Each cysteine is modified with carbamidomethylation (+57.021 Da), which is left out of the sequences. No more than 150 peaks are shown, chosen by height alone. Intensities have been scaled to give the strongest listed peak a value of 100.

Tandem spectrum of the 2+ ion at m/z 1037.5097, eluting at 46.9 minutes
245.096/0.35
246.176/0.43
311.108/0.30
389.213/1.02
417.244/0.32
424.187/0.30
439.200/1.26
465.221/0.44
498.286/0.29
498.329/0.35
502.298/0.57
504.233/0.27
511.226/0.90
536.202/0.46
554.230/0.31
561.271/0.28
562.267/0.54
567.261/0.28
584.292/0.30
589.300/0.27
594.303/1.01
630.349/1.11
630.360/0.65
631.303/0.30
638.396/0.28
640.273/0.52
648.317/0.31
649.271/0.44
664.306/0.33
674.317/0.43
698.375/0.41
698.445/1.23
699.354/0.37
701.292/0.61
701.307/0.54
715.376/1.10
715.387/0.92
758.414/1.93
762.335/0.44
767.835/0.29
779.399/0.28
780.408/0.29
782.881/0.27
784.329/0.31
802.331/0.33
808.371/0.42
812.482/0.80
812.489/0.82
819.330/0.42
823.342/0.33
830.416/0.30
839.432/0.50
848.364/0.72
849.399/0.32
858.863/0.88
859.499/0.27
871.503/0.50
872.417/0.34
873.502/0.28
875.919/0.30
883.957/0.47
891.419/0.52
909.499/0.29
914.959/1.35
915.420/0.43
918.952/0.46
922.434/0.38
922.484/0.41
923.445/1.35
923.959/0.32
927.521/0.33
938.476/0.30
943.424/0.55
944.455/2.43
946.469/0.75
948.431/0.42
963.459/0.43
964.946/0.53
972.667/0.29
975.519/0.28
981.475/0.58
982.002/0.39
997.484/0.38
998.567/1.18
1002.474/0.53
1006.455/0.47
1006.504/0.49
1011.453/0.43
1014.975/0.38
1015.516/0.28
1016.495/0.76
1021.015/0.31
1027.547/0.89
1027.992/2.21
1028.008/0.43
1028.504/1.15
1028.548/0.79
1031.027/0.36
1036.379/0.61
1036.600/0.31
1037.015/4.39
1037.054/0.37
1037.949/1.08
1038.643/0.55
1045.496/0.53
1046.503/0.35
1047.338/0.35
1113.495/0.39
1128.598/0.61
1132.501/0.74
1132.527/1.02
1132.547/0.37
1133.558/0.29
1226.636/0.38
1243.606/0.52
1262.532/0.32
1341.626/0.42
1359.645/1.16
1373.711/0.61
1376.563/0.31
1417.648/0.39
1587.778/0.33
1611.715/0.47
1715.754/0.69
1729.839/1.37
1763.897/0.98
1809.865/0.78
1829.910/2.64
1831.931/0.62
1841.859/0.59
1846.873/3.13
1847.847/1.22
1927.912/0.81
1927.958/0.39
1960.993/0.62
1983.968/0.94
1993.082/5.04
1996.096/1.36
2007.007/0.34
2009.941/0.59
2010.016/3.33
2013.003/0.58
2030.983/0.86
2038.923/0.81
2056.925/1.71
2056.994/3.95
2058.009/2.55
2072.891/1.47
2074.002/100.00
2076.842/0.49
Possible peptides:
- M(+15.99)YKDFFNANDNPIELVK: tentative
Neutral mass: 2073.005 Da
Interpreted peaks:
311.108,b2
439.200,b3
554.230,b4
698.445,y6
701.292,b5
812.489,y7
848.364,b6
909.499,y8-H2O
927.521,y8
1226.636,y11
1262.532,b10
1373.711,y12
1376.563,b11
1715.754,b14
1763.897,y15
1927.912,b16
2074.002,p

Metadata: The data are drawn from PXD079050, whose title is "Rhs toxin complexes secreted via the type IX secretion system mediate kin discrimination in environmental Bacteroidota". The analysed material came from Chryseobacterium nematophagum. Sample conditions: material: culture supernatant (secreted proteins); time: overnight culture; extract: TCA precipitation. The digestion used trypsin. Data were collected on timsTOF HT.